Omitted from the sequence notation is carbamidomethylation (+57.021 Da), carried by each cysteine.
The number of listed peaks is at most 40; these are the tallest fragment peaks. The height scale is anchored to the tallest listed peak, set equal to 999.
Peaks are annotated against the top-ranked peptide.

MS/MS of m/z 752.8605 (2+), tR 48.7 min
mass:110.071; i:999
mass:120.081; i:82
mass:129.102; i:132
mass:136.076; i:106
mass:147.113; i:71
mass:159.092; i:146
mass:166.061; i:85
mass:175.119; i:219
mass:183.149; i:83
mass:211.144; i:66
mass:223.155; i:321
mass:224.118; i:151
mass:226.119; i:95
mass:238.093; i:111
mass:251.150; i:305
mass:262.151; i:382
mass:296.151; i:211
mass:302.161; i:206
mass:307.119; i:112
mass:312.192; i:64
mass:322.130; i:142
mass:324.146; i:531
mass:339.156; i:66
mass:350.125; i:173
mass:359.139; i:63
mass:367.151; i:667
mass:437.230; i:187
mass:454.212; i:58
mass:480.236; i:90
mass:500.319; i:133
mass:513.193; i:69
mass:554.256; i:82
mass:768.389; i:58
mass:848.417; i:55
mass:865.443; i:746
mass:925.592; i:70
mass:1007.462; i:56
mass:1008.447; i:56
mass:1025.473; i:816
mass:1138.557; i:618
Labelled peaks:
175.119 y1
262.151 y2
554.256 y4
768.389 y6
865.443 y7
1025.473 y8
1138.557 y9
367.151 b2
480.236 b3
848.417 y7-NH3
1007.462 y8-H2O
1008.447 y8-NH3
339.156 a2
223.155 int(HL-CO)
251.150 int(HL)
312.192 int(PTL)
359.139 int(CPT)
110.071 imm(H)
136.076 imm(Y)
159.092 imm(W)
Assignment: (carb)-WHLCPTLYESR
Match probability: 0.99
Could also be: none found
Modified residues: carbamylation on the N-terminus | Elemental formula: C67H97N19O19S | Source protein: UPF0696 protein C11orf68 (C11orf68, Q9H3H3) | Protein's organism: Homo sapiens | Neutral mass: 1503.706 Da | Stretches of unproven order: W1-H2, T6-L7, Y8-E9

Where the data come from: Sampled organism(s): Homo sapiens. Sample details: clinical group: histologically normal; time: adult; material: CD4+ T cells; extract: basic reversed-phase peptide fractionation; method: basic reversed-phase fractionation, LTQ Orbitrap Velos; fraction: 20. Enzyme used for proteolysis: trypsin. The experiment used HCD for fragmentation.